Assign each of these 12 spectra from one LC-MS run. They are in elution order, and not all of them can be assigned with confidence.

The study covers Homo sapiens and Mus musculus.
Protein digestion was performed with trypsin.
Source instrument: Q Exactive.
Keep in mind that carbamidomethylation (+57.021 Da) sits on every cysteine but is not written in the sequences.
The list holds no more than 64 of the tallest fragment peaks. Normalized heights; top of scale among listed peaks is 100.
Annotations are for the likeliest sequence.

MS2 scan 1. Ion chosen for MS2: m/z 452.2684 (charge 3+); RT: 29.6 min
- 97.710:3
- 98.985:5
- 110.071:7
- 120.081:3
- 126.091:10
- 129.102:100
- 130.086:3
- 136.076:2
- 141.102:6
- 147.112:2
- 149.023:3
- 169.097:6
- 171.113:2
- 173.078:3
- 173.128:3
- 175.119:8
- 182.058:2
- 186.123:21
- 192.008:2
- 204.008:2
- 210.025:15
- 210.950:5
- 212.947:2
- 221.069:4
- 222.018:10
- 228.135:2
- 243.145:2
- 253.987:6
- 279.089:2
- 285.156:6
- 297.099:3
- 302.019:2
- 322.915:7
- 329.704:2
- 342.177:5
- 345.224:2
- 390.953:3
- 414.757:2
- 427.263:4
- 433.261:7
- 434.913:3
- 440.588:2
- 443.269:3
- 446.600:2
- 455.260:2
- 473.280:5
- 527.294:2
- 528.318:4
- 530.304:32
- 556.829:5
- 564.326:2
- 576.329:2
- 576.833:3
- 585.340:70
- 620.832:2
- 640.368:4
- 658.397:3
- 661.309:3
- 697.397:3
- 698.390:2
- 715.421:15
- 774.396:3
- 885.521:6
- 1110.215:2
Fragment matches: nothing assigned
Rank 1: unknown

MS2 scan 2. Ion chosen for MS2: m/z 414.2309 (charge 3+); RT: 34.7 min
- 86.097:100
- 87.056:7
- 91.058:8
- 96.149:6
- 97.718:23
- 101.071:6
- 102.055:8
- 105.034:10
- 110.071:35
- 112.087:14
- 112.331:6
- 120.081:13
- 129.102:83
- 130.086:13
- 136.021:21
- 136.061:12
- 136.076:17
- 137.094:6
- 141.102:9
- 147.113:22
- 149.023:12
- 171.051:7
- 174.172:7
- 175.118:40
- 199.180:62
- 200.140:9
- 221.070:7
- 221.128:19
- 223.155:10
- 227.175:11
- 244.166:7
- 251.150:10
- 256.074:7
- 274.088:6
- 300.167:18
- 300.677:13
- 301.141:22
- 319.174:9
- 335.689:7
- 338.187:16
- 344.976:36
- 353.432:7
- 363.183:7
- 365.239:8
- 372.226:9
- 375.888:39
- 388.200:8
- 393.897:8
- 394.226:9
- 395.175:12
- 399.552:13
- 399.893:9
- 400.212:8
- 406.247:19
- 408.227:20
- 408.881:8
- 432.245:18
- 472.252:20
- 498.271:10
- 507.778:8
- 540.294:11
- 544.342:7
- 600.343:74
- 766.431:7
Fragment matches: nothing assigned
Rank 1: not identified

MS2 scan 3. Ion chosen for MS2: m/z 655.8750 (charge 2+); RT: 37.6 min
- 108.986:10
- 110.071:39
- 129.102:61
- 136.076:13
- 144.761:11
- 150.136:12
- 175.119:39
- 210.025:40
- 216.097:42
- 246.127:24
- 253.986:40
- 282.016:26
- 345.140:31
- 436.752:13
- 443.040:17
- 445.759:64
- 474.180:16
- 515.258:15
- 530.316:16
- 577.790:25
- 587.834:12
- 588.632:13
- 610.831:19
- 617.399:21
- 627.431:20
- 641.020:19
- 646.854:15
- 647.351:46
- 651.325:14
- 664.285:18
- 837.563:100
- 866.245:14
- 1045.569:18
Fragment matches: y(7) 837.56; b(2) 216.10; y(1) 175.12; b(3) 345.14; y(5) 627.43; b(4) 474.18
Rank 1: TNEEPLPKKVR
Conf.: high, 99%
Alternative assignments: none
Mass error: +0.0 ppm; Share of listed intensity explained: 28%; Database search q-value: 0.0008

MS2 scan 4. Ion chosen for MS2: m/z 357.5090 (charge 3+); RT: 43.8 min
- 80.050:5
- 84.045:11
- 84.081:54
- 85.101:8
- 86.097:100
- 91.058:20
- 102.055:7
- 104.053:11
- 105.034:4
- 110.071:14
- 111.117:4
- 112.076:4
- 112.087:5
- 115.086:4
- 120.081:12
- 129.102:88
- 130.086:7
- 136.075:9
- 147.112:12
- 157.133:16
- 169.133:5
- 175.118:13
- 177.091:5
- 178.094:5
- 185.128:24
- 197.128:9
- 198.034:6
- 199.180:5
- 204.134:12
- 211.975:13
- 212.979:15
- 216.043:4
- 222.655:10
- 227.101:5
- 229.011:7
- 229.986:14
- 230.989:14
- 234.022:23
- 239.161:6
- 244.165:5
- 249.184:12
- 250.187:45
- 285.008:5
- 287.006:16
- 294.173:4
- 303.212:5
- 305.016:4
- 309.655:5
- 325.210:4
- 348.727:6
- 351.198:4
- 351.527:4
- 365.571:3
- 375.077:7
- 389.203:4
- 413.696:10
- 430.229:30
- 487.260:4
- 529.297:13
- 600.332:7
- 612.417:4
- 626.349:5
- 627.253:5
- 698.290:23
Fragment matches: immonium L/I 86.10; immonium K-17 84.08; y(5) 698.29; y(1) 175.12; immonium M 104.05; immonium E-18 84.05; y(6)(2+) 413.70; immonium Y 136.08; immonium E 102.06; y(4) 627.25; immonium R-17 112.09
Rank 1: LMKAYCER
Conf.: medium, 70%
Alternative assignments: something unlisted (very low, 30%)

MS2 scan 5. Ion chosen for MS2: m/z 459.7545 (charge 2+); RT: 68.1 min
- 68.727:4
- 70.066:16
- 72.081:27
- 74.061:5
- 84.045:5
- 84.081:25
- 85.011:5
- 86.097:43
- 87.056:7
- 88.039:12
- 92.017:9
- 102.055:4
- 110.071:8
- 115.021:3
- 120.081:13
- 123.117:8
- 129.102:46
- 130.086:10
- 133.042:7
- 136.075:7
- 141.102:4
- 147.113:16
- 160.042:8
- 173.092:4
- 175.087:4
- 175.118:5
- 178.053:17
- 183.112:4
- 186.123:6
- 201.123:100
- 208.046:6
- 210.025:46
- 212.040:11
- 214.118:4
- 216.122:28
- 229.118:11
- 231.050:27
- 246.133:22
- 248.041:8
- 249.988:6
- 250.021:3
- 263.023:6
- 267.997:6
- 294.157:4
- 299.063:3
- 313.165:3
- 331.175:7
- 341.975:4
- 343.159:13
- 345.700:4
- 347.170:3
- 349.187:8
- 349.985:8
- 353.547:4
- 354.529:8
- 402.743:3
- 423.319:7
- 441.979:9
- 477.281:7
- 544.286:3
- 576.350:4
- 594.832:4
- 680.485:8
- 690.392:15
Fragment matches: y(1)-18 129.10; immonium V 72.08; immonium K-17 84.08; immonium P 70.07; y(1) 147.11; b(4) 343.16; y(1)-17 130.09; y(4) 477.28; y(5) 576.35
Rank 1: SSPAVSRSK
Conf.: very low, 35%
Alternative assignments: something unlisted (medium, 65%)

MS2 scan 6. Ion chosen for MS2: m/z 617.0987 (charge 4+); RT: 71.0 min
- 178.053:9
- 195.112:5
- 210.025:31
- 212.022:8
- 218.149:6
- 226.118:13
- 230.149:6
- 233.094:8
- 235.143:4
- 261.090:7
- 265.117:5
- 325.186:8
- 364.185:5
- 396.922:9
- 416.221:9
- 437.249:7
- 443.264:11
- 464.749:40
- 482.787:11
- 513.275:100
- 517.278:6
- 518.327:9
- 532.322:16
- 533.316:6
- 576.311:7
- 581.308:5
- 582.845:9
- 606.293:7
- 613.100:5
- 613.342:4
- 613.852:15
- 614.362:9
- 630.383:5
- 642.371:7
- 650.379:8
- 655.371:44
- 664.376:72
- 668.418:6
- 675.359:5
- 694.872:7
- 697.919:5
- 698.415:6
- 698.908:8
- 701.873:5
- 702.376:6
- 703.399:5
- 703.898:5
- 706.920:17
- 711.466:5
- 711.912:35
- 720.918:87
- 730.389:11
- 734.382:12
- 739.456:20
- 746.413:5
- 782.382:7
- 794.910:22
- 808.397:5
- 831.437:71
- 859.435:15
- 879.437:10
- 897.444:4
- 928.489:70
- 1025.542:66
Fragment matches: y(9)(2+) 513.28; b(13)(2+) 720.92; b(12)(2+) 664.38; y(7) 831.44; y(8) 928.49; y(9) 1025.54; b(12)-18(2+) 655.37; y(8)(2+) 464.75; b(13)-18(2+) 711.91; b(7) 739.46; b(10)(2+) 532.32; b(11)(2+) 613.85; internal-PQ 226.12; y(6) 734.38; b(9)(2+) 482.79; y(7)(2+) 416.22; internal-PQV 325.19; y(15)(3+) 576.31; y(5) 606.29; y(2) 218.15; internal-PQVYTI 702.38; b(2) 230.15; b(6) 668.42; internal-PP 195.11; y(12)(2+) 701.87; internal-VYT 364.19; internal-YT 265.12
Rank 1: TKGRPKAPQVYTIPPPKEQMAK
Conf.: high, 99%
Alternative assignments: none
Mass error: +1.3 ppm; Share of listed intensity explained: 71%; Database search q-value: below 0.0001

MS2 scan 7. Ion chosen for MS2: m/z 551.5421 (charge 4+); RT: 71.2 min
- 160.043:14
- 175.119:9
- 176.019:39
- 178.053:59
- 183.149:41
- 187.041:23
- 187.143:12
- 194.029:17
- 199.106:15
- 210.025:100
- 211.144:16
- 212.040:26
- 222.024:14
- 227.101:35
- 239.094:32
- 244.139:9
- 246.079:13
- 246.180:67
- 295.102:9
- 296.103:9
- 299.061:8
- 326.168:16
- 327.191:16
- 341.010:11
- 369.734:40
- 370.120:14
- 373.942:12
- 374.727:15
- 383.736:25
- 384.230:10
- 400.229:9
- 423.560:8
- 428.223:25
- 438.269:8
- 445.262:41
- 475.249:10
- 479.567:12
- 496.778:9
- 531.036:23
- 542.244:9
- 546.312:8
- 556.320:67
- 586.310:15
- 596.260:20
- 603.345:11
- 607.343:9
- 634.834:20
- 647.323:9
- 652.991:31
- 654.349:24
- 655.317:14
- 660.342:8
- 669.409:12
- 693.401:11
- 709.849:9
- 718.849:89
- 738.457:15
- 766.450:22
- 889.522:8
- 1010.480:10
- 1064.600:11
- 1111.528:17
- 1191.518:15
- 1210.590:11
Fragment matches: nothing assigned
Rank 1: no reliable match
A peptide near this m/z would explain some peaks: RSPSKPLPEVTDEYKNDVK (4+), giving b(2) 244.14; y(2) 246.18; b(4) 428.22; y(4) 475.25; b(5) 556.32; y(5) 603.35; y(8) 1010.48; y(9) 1111.53; y(10) 1210.59

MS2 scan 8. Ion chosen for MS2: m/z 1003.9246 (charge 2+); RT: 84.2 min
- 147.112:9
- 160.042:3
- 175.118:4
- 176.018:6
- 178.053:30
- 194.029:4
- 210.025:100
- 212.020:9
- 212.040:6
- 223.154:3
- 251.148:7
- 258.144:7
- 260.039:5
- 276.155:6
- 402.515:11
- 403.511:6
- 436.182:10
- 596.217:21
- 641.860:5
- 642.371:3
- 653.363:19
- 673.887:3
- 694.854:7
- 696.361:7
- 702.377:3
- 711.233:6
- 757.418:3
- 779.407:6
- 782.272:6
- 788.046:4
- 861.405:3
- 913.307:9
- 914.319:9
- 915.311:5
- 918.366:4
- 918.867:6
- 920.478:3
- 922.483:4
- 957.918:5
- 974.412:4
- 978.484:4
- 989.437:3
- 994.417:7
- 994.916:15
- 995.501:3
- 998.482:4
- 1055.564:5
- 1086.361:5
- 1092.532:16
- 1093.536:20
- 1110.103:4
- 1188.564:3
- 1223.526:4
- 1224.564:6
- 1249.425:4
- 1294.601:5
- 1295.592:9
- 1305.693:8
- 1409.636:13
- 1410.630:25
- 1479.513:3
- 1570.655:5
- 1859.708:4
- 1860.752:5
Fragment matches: nothing assigned
Rank 1: none found

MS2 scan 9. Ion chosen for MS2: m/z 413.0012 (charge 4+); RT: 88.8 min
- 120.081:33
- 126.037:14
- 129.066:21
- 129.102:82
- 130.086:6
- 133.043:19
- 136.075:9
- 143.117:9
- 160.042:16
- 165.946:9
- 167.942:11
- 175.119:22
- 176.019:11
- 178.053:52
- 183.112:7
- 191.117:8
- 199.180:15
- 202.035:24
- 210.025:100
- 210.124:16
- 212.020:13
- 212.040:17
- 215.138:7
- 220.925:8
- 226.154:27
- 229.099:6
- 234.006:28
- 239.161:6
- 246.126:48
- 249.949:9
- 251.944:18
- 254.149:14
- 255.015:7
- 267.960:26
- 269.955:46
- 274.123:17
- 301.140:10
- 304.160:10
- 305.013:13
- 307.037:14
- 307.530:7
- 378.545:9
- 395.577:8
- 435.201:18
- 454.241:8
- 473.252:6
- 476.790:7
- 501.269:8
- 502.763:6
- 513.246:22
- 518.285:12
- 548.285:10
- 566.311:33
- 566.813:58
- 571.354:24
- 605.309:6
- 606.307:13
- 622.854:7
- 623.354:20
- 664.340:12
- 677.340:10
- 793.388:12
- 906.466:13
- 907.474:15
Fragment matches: nothing assigned
Rank 1: unknown

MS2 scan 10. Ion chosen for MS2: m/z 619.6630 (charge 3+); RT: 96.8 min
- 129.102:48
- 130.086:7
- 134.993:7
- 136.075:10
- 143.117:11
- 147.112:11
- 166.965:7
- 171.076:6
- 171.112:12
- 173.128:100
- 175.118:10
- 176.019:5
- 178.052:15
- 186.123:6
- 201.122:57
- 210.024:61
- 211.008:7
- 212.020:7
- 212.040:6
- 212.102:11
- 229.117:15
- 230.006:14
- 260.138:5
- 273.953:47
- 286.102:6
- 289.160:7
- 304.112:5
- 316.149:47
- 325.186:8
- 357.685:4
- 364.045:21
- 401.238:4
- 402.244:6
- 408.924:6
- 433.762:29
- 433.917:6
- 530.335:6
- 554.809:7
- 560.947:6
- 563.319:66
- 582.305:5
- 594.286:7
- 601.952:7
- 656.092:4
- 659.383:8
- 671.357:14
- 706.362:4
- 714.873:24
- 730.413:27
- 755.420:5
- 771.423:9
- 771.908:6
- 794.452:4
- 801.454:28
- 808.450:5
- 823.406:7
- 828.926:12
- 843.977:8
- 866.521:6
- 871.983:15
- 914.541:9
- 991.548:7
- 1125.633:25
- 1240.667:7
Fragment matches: nothing assigned
Rank 1: not identified

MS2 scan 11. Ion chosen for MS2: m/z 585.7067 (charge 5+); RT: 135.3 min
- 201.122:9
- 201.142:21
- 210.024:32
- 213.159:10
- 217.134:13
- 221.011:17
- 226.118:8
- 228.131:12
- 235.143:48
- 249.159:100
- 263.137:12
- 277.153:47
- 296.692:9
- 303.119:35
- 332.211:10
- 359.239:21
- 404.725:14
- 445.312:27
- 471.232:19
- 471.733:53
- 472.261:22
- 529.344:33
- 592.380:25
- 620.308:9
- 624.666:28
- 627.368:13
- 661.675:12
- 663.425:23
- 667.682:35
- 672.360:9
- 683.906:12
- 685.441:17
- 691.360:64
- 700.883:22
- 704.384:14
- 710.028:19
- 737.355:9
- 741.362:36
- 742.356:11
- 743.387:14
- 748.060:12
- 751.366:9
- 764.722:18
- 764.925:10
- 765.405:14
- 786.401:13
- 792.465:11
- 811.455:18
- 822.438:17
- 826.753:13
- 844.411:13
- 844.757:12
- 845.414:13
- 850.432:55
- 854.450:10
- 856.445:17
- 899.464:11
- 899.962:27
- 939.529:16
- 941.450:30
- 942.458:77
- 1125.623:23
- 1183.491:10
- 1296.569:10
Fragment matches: a(2) 249.16; y(23)(3+) 850.43; b(2) 277.15; y(4) 445.31; y(16)(2+) 899.96; y(5) 592.38; y(6) 663.43; y(10) 1125.62; y(20)(3+) 764.72; y(15)(2+) 856.45; y(8) 939.53; y(22)(3+) 826.75; y(11)(2+) 627.37; y(12)(2+) 683.91; y(7) 792.47; y(6)(2+) 332.21; y(5)(2+) 296.69
Rank 1: IYVASVHQDLSDDDIKSVFEAFGKIK
Conf.: high, 99%
Alternative assignments: none
Mass error: +0.1 ppm; Share of listed intensity explained: 32%; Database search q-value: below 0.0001

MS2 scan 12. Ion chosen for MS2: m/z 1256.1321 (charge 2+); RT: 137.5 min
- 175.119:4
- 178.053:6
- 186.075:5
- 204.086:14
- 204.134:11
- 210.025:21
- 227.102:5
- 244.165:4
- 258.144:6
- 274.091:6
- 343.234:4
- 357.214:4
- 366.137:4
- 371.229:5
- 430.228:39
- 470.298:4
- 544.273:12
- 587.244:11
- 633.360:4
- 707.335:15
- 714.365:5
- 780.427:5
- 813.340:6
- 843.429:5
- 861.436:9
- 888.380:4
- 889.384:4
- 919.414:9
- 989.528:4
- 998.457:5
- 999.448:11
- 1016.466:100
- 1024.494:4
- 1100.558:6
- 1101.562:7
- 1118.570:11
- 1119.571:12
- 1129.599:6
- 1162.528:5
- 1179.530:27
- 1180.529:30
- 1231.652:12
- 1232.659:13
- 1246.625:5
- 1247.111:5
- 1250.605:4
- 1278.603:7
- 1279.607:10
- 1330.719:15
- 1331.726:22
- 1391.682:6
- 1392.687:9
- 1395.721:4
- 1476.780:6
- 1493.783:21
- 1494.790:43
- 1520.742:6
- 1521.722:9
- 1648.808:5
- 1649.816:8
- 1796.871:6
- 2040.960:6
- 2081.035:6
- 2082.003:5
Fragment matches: nothing assigned
Rank 1: unidentified